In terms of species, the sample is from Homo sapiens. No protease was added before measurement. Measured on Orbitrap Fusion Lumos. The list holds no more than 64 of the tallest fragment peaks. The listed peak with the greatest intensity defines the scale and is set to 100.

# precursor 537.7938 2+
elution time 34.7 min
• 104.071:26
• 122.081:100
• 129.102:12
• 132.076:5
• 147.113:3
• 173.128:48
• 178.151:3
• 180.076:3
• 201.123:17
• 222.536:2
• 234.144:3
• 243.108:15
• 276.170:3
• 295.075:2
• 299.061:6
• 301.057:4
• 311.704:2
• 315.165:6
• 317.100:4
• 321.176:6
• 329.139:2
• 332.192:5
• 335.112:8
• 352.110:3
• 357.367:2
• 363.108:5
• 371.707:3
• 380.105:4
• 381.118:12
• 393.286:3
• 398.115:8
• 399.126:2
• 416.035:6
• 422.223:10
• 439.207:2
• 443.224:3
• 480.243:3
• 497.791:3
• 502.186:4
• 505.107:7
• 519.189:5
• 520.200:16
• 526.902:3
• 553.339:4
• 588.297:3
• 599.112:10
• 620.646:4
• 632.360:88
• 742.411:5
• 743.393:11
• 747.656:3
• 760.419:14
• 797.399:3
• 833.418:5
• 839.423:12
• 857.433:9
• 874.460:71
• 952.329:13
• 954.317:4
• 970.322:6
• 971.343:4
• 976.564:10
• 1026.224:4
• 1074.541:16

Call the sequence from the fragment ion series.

At charge 2+, a precursor m/z of 537.7938 gives a neutral mass of 1073.573 Da.

With water plus a proton (19.018) as the starting point, the y ladder from the C-terminus reads:
y1 147.113: +128.095 = K
y2 234.144: +87.031 = S
y3 321.176: +87.032 = S
y4 422.223: +101.047 = T
y6 632.360: +210.137 = a gap that could be L/I + P
y7 760.419: +128.059 = Q
y8 874.460: +114.041 = N
Difference between MH+ and the last y ion: 200.12 = a gap that could be L/I + S, or T + V

b ions, from the N-terminus, starting at a proton (1.007):
b2 201.123: +200.116 = a gap that could be L/I + S, or T + V
b3 315.165: +114.042 = N
b4 443.224: +128.059 = Q

These steps get as far as {200.116}NQ{210.137}TSSK, leaving the gaps open.

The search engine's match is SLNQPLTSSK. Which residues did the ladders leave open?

SL weighs 200.116, for the gap of 200.116.
PL weighs 210.137, for the gap of 210.137.
The peptide's calculated mass is 1073.572 Da.

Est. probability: 0.99
Fragment matches: 129.102 is y1-18 | 147.113 is y1 | 173.128 is a2 | 201.123 is b2 | 234.144 is y2 | 243.108 is NQ internal | 315.165 is b3 | 321.176 is y3 | 371.707 is y7-18(2+) | 422.223 is y4 | 443.224 is b4 | 632.360 is y6 | 742.411 is y7-18 | 743.393 is y7-17 | 760.419 is y7 | 857.433 is y8-17 | 874.460 is y8